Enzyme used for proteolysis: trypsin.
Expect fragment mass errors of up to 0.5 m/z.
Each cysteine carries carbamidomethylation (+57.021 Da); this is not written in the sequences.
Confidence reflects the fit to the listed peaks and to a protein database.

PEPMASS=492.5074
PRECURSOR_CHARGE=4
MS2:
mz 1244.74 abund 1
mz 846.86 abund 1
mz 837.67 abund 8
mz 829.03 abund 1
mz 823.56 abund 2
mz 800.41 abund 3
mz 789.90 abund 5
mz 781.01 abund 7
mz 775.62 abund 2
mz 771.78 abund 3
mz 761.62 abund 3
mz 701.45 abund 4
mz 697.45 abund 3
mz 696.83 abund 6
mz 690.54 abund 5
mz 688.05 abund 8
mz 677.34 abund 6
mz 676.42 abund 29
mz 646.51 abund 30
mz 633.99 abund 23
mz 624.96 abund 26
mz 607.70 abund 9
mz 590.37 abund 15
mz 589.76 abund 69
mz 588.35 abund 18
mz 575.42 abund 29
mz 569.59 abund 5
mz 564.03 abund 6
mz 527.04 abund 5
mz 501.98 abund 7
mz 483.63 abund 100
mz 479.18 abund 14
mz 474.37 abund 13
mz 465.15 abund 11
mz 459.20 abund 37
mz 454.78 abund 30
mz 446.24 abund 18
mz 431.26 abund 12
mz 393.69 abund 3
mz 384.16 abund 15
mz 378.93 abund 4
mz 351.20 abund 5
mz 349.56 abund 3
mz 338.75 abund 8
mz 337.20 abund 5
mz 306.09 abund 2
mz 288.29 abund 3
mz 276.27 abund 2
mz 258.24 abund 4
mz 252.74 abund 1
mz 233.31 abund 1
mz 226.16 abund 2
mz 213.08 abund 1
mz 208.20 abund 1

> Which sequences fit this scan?
DKNDDIVHQILTEGLEK, 99%

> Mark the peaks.
y2-H2O at 258.24, y2 at 276.27, y5 2+ at 288.29, y6 2+ at 338.75, b6 2+ at 351.20, y10-H2O 3+ at 384.16, b11 3+ at 431.26, y4 at 446.24, y12-H2O 3+ at 454.78, b12-H2O 3+ at 459.20, b12 3+ at 465.15, y5 at 575.42, b5 at 588.35, b10 2+ at 589.76, b16 3+ at 607.70, y11-H2O 2+ at 624.96, y11 2+ at 633.99, b11 2+ at 646.51, y6 at 676.42, y6 13C at 677.34, b12-H2O 2+ at 688.05, y12 2+ at 690.54, b12 2+ at 696.83, b6 at 701.45, b13 2+ at 761.62, b14-H2O 2+ at 781.01, b14 2+ at 789.90, b7 at 800.41, b15-H2O 2+ at 837.67

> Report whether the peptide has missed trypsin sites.
After K2; 1 in total.

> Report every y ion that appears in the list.
y2, y4, y5, y6, y11 and y12.

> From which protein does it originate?
Uncharacterized hydrolase SAV2581 (SAV2581, Q99R57), residues 142 to 158.

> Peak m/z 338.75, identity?
For m/z 338.75, the assignment is y6 2+: the last 6 residues (TEGLEK), charge 2+.